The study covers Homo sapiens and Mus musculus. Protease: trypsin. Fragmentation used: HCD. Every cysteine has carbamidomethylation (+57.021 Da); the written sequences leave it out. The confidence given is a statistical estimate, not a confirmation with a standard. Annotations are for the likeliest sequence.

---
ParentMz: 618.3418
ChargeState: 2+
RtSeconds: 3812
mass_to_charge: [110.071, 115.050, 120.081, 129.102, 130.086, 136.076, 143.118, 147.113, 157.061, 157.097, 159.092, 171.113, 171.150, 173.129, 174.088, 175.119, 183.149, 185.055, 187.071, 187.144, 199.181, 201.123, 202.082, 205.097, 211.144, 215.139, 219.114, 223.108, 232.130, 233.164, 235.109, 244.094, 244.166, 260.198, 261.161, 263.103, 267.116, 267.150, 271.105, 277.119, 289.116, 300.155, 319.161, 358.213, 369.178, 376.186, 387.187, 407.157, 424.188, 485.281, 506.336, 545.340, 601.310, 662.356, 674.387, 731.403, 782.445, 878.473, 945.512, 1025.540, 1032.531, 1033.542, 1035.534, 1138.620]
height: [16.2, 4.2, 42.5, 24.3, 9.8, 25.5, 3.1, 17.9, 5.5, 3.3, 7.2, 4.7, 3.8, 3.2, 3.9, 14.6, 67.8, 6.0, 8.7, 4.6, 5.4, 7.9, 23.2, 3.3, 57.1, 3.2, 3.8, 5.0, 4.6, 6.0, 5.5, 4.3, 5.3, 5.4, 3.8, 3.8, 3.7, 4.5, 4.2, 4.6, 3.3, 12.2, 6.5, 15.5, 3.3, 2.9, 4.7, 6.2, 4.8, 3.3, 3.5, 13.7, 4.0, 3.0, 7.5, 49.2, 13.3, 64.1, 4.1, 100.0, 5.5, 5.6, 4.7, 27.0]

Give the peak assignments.
175.119: y_1 +R; 545.340: y_5; 674.387: y_6 +E; 731.403: y_7 +G; 878.473: y_8 +F; 1025.540: y_9 +F; 1138.620: y_10 +L; 211.144: b_2 +PL; 358.213: b_3 +F; 183.149: a_2; 173.129: int(TV-CO); 187.071: int(GE); 201.123: int(TV); 205.097: int(FG); 233.164: int(LF-CO); 244.094: int(GEG); 261.161: int(LF); 387.187: int(EGTV); 120.081: Imm-F

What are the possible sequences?
PLFFGEGTVLR
Confidence: almost certain, 99%
Also possible: none

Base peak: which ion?
m/z 1025.540 is assigned as y_9, that is, the last 9 residues (FFGEGTVLR), charge 1+.

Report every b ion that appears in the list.
b2 and b3.